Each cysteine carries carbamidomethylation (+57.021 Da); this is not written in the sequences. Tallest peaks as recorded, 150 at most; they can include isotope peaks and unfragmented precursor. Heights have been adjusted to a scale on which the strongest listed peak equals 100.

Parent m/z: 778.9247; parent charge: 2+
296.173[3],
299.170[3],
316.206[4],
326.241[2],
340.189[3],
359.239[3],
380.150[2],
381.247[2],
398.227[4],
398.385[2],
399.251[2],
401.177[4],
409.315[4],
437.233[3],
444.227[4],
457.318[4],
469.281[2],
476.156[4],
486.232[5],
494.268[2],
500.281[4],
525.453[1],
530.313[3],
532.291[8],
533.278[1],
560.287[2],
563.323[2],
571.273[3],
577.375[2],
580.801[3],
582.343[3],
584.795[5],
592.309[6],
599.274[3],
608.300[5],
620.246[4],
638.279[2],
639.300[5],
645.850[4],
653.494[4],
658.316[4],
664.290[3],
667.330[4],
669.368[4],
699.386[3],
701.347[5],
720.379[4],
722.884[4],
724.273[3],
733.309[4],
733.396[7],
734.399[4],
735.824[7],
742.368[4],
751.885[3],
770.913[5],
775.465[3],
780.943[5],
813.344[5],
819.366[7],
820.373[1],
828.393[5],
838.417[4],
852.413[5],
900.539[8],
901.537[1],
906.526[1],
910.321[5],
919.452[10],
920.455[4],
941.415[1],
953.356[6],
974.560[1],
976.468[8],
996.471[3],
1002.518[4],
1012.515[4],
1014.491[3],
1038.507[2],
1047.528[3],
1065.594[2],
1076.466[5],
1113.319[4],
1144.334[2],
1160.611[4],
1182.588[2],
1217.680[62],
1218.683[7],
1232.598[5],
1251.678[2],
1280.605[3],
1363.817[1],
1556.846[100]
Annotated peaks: -
Top candidate: no peptide assigned

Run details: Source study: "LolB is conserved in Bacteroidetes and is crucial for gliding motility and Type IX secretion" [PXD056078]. The sample analysed here came from Flavobacterium johnsoniae. Outer membrane fractions of Flavobacterium johnsoniae wild type and lolA1 or lolB1 deletion strains grown in rich CYE medium were compared by label-free proteomics. The aim was to see which outer membrane proteins and lipoproteins, especially gliding and Type IX secretion components, depend on LolA1 and LolB1. Enzyme: trypsin. Instrument for these spectra: timsTOF Pro.